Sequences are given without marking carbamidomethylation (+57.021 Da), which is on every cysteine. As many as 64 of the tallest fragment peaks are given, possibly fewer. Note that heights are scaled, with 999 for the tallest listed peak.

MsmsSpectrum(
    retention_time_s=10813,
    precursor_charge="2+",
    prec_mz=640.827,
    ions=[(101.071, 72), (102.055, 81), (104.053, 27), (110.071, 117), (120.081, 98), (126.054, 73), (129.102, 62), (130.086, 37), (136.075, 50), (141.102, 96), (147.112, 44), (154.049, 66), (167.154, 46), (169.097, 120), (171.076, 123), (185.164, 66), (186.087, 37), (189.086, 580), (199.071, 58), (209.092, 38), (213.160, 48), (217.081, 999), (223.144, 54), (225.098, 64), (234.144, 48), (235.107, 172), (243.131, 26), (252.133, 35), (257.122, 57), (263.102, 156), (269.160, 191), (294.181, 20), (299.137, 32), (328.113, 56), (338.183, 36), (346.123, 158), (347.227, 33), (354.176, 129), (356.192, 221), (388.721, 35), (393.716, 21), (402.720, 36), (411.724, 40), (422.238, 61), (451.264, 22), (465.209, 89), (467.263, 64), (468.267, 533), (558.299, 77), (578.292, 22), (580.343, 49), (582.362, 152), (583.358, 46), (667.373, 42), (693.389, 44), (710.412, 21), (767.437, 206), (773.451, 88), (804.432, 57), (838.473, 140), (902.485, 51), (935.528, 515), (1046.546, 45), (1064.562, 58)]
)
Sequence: SEEPAGQILSHL, 99%
Modified residues: none
Calculated mass: 1279.6408 Da
Intensity explained: 69%
Bonds covered: 8 of 11
Neutral mass: 1279.639 Da
Identified fragments: 101.071 [Imm-Q], 102.055 [Imm-E], 110.071 [Imm-H], 141.102 [int. PA-CO], 169.097 [int. PA], 186.087 [int. GQ], 189.086 [a2], 199.071 [b2-H2O], 217.081 [b2], 225.098 [int. SH], 257.122 [int. AGQ], 269.160 [y2], 328.113 [b3-H2O], 338.183 [y3-H2O], 346.123 [b3], 354.176 [int. PAGQ], 356.192 [y3], 451.264 [y4-H2O], 468.267 [y9(2+)], 580.343 [int. PAGQIL], 582.362 [y5], 693.389 [y6-NH3], 710.412 [y6], 767.437 [y7], 838.473 [y8], 935.528 [y9], 1064.562 [y10]

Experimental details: Source organism: Homo sapiens. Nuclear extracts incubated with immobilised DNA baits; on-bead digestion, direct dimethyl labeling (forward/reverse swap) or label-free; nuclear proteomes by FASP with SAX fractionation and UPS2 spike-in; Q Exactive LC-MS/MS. Conditions of this sample: strain: K562; treatment: none (nuclear proteome); extract: nuclear extract, FASP digest; method: label-free, SAX fractionation; fraction: SAX pH 8. Precursor fragmentation: HCD.